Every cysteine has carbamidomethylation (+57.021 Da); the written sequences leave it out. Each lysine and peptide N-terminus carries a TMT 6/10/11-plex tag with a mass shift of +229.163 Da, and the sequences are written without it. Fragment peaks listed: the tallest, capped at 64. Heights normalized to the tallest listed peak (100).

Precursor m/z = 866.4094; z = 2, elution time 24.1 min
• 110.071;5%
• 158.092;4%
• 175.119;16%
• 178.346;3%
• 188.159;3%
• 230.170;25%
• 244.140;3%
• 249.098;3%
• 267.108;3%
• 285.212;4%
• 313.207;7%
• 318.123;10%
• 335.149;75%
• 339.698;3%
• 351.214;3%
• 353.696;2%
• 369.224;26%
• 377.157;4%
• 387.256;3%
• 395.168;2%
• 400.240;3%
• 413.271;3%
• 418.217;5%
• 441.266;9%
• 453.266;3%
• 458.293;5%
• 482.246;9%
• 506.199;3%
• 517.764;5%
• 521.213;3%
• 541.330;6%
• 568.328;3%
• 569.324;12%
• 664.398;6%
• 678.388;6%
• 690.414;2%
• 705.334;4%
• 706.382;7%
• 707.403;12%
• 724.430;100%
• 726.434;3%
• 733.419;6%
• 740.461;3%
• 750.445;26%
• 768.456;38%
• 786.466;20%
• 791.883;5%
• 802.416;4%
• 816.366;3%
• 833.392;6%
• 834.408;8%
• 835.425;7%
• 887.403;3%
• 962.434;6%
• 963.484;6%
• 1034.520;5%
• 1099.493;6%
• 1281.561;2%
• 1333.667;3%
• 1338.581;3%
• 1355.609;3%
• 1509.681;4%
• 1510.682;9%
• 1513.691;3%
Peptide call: M[+15.9949]QQHEQALADCR
Confidence: very high
Chemical formula: C66[13C]4H115N22[15N]O24S2
Explained intensity: 39%
Bond coverage: 8 of 11
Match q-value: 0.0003
Observed mass: 1730.804 Da
Labelled peaks:
- immonium H, 110.07
- y1-NH3, 158.09
- y1, 175.12
- whole tag, 230.17
- y2-NH3, 318.12
- y2, 335.15
- QHE-H2O internal, 377.16
- QHE internal, 395.17
- b2-CH4SO, 441.27
- y4, 521.21
- b3-CH4SO, 569.32
- y6, 705.33
- b4-CH4SO, 706.38
- y7-NH3, 816.37
- y7, 833.39
- parent-CH4SO++, 834.41
- b5-CH4SO, 835.43
- y8, 962.43
- b6-CH4SO, 963.48
- b7-CH4SO, 1034.52
- y9, 1099.49
- b10-CH4SO, 1333.67
- y11-NH3, 1338.58
- y11, 1355.61

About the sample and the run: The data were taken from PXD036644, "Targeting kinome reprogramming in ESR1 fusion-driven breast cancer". The study covers Homo sapiens and Mus musculus. Recorded for this sample: material: patient-derived xenograft tumor; clinical group: ER-positive breast cancer; fraction: 05. The digestion used trypsin. The instrument was LTQ Orbitrap, and the fragmentation method was HCD.